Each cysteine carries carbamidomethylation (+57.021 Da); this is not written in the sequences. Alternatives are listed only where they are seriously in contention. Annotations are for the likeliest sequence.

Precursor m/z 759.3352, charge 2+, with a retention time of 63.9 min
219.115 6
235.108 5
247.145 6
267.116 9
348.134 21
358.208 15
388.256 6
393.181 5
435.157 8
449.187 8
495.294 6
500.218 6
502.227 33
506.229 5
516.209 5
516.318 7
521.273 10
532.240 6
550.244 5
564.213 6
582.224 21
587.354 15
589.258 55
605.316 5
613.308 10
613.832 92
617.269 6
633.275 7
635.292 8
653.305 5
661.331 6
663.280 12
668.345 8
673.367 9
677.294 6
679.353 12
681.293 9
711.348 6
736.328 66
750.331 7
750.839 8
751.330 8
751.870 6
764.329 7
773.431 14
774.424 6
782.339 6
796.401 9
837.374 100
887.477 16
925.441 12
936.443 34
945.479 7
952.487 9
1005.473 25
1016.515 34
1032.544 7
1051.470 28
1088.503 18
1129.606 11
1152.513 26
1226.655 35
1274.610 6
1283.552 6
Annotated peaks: 235.108 is b2, 348.134 is b3-H2O, 435.157 is int. SMTD, 449.187 is b4-H2O, 502.227 is y4, 564.213 is b5-H2O, 582.224 is b5, 589.258 is y5, 633.275 is y11-H2O^2, 663.280 is b6-H2O, 681.293 is b6, 736.328 is y6, 750.331 is precursor-H2O^2, 750.839 is precursor-H2O^2 isotope, 764.329 is b7-H2O, 782.339 is b7, 837.374 is y7, 936.443 is y8, 1051.470 is y9, 1152.513 is y10, 1283.552 is y11
Assignment: FSMTDVTFSPDDR, very strong, 99%
Precursor error: +3.6 ppm
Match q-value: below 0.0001
Measured neutral mass: 1516.656 Da

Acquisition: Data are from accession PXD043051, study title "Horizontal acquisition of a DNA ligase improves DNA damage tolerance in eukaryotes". Derived from Adineta vaga. Recorded for this sample: material: whole animal soluble protein extract. Digest: trypsin. Source instrument: timsTOF Pro.